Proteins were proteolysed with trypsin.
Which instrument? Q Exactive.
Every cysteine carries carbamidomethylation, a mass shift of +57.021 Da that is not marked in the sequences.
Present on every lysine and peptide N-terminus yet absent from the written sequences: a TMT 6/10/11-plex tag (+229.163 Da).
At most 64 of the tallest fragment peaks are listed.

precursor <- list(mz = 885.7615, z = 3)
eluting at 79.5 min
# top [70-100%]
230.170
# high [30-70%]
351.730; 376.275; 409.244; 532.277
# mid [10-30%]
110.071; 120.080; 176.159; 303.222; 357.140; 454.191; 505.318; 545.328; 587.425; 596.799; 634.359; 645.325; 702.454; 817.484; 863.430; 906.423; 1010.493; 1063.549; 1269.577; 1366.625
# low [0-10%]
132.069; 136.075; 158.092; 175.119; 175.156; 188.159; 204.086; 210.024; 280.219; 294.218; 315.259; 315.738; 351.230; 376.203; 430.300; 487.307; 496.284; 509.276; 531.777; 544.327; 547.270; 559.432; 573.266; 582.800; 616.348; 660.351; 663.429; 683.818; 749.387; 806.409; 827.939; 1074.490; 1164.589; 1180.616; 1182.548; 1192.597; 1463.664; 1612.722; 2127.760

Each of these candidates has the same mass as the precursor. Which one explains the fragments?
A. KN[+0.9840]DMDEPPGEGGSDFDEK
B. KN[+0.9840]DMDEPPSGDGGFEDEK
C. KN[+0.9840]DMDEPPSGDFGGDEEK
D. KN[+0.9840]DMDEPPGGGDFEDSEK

The answer is KN[+0.9840]DMDEPPSGDFGGDEEK, option C. Per candidate, the matched b and y ions number 17 for A, 20 for B, 22 for C and 17 for D.

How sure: very high
Assignments: F immonium = 120.08 | cleaved tag = 230.17 | b1(2+) = 294.22 | b2(2+) = 351.73 | internal-PSGD = 357.14 | y1 = 376.28 | b3(2+) = 409.24 | internal-PPSGD = 454.19 | y2-18 = 487.31 | y2 = 505.32 | b5(2+) = 532.28 | a1 = 559.43 | b1 = 587.43 | b6(2+) = 596.80 | y3-18 = 616.35 | y3 = 634.36 | b7(2+) = 645.33 | y11(2+) = 683.82 | b2 = 702.45 | y4 = 749.39 | y5 = 806.41 | b3 = 817.48 | y6 = 863.43 | y7 = 1010.49 | b5 = 1063.55 | a6 = 1164.59 | y9 = 1182.55 | b6 = 1192.60 | y10 = 1269.58 | y11 = 1366.63